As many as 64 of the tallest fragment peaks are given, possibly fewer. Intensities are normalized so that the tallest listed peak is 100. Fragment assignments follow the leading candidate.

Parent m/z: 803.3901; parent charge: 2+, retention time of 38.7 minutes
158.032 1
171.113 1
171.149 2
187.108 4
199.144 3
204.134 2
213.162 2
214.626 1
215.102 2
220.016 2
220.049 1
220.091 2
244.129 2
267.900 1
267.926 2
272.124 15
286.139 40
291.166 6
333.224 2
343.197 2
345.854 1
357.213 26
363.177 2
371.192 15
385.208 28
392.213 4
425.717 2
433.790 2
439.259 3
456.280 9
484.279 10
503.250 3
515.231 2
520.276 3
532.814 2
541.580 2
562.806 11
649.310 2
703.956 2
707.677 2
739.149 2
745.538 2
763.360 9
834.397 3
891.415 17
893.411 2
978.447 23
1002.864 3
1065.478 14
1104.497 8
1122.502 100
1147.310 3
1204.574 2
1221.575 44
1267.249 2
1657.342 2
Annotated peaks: b2 171.11; internal VV-CO 171.15; y2-NH3 187.11; internal VV 199.14; y2 204.13; internal DV 215.10; internal VGS 244.13; internal GDV 272.12; b3 286.14; y3 291.17; internal VVGS 343.20; a4 357.21; internal GDVV 371.19; b4 385.21; y4 392.21; a5 456.28; b5 484.28; y5-NH3 503.25; y5 520.28; y6 649.31; y7 763.36; y8 834.40; y9 891.42; y10 978.45; y11 1065.48; y12-H2O 1104.50; y12 1122.50; y13 1221.58
Rank 1: IGDVVGSSGANQ(deam)QTSGK
Posterior probability: 80%
Alternative assignments: IGDVVGSSGAN(deam)QQTSGK, 10%; IGDVVGSSGANQQ(deam)TSGK, 10%
Protein: Phospholipase A-2-activating protein (PLAA, Q9Y263) | Protein positions: 377-393

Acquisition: Species: Homo sapiens. Protease: trypsin. The method of fragmentation was HCD.